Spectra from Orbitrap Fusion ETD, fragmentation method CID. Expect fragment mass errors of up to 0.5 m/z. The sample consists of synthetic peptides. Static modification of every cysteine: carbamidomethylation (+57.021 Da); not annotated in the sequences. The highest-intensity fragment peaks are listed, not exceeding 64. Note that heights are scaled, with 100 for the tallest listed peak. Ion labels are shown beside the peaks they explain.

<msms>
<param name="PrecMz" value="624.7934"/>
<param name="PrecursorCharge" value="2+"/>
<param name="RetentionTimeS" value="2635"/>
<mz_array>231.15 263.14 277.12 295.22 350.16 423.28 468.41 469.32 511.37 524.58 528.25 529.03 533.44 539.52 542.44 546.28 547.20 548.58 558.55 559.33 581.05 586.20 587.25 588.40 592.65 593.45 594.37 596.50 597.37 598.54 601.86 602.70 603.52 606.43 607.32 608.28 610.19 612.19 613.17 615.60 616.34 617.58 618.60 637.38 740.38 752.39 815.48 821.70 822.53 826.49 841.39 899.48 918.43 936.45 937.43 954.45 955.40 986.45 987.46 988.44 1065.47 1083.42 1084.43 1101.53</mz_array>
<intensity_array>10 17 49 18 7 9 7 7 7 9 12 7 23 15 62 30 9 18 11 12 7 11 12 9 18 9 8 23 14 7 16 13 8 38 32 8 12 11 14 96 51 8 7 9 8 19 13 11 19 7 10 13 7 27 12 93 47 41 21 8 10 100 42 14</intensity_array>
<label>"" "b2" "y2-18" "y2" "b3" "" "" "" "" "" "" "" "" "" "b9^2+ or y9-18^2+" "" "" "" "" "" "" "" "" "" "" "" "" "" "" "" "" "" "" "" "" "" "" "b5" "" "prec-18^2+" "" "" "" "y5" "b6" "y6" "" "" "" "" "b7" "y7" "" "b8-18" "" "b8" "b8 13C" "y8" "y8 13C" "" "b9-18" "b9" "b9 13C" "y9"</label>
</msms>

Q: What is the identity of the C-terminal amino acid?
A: That is phenylalanine (F).

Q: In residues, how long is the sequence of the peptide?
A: Its length is 10 residues.

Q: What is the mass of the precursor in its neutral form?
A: The value is 1247.572 Da, the product of (m/z − 1.00728) and 2.

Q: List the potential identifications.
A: FDSFDKTIEF, 99%

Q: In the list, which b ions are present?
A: b2, b3, b5, b6, b7, b8 and b9.

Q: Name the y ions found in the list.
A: y2, y5, y6, y7, y8 and y9.